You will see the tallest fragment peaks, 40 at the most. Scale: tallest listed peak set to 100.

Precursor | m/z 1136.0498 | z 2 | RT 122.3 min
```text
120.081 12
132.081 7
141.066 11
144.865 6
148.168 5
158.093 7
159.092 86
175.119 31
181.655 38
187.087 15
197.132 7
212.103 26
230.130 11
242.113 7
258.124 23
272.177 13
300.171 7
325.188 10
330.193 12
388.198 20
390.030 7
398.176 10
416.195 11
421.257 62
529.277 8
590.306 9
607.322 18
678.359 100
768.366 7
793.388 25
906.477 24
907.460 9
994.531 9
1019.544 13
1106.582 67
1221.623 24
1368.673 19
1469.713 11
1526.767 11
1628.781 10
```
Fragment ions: F immonium at 120.08, b2-H2O at 141.07, y1-NH3 at 158.09, W immonium at 159.09, y1 at 175.12, b3-H2O at 212.10, AW-CO internal at 230.13, AW internal at 258.12, WL-CO internal at 272.18, WL internal at 300.17, a4 at 388.20, b4-H2O at 398.18, b4 at 416.20, y3 at 421.26, b5 at 529.28, y5 at 607.32, y6 at 678.36, y7 at 793.39, y8 at 906.48, y9 at 1019.54, y10 at 1106.58, y11 at 1221.62, y12 at 1368.67, y13 at 1469.71, y14 at 1526.77
Peptide candidates: {"GTAWLDTGTFDSLLDAADFVR": 0.99}
Cleavages seen: 14 of 20
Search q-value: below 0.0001
Source protein: Glucose-1-phosphate thymidylyltransferase (rmlA, P9WH13)
Protein's organism: Mycobacterium tuberculosis
Observed mass: 2270.085 Da
Residues whose order the peaks leave open: G1-W4, D6-T7, A17-D18, F19-V20

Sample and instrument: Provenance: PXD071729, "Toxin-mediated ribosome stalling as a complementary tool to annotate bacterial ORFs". The biological source of the sample is Mycobacterium tuberculosis H37Rv. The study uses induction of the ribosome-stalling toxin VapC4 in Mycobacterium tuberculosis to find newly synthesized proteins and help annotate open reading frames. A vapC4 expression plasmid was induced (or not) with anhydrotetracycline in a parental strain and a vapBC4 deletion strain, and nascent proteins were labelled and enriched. The proteins underwent trypsin digestion. Analysis was carried out on Orbitrap Eclipse.